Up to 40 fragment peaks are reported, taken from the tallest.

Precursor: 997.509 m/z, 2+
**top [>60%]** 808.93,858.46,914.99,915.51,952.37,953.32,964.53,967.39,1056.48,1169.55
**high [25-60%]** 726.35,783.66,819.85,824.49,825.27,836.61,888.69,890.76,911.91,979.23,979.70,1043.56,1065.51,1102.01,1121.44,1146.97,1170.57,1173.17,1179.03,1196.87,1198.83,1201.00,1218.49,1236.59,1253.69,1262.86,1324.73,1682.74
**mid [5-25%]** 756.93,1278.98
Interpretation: NVVPASASVIAEDAEYVLF (confidence 0.90)
Elemental formula: C91H140N20O30
Theoretical neutral mass: 1993.0044 Da
Backbone bonds with an ion: 5 of 18
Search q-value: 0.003
Protein: V-type proton ATPase subunit C (VMA5, P31412)
Protein positions: 216-234
Measured neutral mass: 1993.003 Da
Order taken from the database: N1-S8, A11-D13, E15-F19
Assigned peaks: 1169.55 [y10]; 1056.48 [y9]; 1170.57 [y10 iso1]; 1324.73 [b14]; 726.35 [b8]; 1236.59 [b13-NH3]; 1253.69 [b13]

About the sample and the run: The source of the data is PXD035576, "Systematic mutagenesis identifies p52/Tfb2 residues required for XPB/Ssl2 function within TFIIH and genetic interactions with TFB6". Taxonomy: Saccharomyces cerevisiae. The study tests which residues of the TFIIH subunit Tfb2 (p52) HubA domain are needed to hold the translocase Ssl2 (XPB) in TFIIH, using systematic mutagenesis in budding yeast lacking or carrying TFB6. Conditions of this sample: material: Rad3-protein A immunoprecipitate (TFIIH) from whole-cell extract; medium: CSM minus leucine; extract: IgG pull-down, TEV elution, trypsin digest. Protein cleavage by trypsin. The mass spectrometer used for acquisition was Orbitrap Eclipse. Fragment tolerance: 0.5 m/z.